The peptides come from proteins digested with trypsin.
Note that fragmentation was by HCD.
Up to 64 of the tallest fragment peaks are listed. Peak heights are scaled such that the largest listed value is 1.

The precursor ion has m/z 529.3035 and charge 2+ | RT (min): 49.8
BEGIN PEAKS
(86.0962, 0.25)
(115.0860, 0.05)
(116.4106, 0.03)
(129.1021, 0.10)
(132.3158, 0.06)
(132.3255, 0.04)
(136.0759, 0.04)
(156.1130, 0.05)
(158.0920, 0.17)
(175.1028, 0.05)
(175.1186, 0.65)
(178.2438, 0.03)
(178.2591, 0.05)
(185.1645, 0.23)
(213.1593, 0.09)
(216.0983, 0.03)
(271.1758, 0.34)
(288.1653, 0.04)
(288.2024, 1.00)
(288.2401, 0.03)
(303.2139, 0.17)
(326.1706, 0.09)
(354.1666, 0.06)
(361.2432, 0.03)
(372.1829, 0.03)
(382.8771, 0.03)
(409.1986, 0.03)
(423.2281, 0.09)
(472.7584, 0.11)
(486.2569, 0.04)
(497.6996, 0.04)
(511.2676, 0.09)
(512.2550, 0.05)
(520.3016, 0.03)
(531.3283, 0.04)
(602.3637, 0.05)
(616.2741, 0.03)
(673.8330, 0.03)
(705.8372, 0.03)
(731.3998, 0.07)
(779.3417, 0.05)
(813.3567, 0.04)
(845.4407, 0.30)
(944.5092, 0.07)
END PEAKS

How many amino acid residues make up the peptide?
The peptide has 9 residues.

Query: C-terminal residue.
Arginine (R).

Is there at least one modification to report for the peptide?
No, none.

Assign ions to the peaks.
175.1186 = y1, 303.2139 = y2, 531.3283 = y4, 602.3637 = y5, 731.3998 = y6, 845.4407 = y7, 423.2281 = y7++, 944.5092 = y8, 472.7584 = y8++, 213.1593 = b2, 158.0920 = y1-NH3, 185.1645 = a2, 520.3016 = p-H2O++, 86.0962 = Imm-L/I

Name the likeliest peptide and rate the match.
IVNEALDKR
Reliability: 99%

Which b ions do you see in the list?
b2.

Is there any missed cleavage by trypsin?
n = 1; after K8.

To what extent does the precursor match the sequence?
The calculated m/z comes out at 529.3037, for an error of -0.3 ppm.